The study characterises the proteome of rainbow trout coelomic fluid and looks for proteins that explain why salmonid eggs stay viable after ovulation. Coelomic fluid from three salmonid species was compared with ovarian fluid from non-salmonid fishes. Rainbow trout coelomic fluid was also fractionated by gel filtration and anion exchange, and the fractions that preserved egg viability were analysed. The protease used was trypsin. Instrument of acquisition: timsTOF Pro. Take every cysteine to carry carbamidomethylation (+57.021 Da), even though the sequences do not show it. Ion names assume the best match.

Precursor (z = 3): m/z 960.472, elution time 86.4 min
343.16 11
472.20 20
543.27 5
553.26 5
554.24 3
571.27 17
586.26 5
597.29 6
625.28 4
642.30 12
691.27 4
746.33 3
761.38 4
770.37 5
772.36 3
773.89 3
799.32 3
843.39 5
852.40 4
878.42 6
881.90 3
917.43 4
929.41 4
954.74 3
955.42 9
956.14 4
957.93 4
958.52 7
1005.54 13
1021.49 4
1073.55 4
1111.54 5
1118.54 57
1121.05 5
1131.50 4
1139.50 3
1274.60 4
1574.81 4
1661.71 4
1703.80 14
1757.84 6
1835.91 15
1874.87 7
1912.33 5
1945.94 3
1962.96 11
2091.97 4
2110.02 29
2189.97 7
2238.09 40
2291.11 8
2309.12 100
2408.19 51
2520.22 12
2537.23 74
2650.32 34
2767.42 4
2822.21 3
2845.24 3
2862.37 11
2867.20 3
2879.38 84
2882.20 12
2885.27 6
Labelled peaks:
1005.54 → y8
773.89 → y12^2+
1962.96 → y16
2110.02 → y17 +F
2238.09 → y18 +Q
2309.12 → y19 +A
2408.19 → y20 +V
2537.23 → y21 +E
2650.32 → y22 +I
343.16 → b3 +NDI
472.20 → b4 +E
571.27 → b5 +V
642.30 → b6 +A
770.37 → b7 +Q
917.43 → b8 +F
1874.87 → b16
1945.94 → y16-NH3
2291.11 → y19-H2O
2520.22 → y21-NH3
553.26 → b5-H2O
554.24 → b5-NH3
625.28 → b6-NH3
929.41 → b16-NH3^2+
543.27 → a5
2879.38 → p
Plausible peptides:
* NDIEVAQFQSNSHQYLPLSEVFWK, 90%
PTMs: none
Molecular formula: C132H191N33O40
Calculated monoisotopic mass: 2878.3926 Da
Share of listed intensity explained: 68%
Backbone bonds with an ion: 9 of 23
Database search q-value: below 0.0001
From protein: Complement component C7 (c7a, A0A8C9X028)
Neutral mass: 2878.394 Da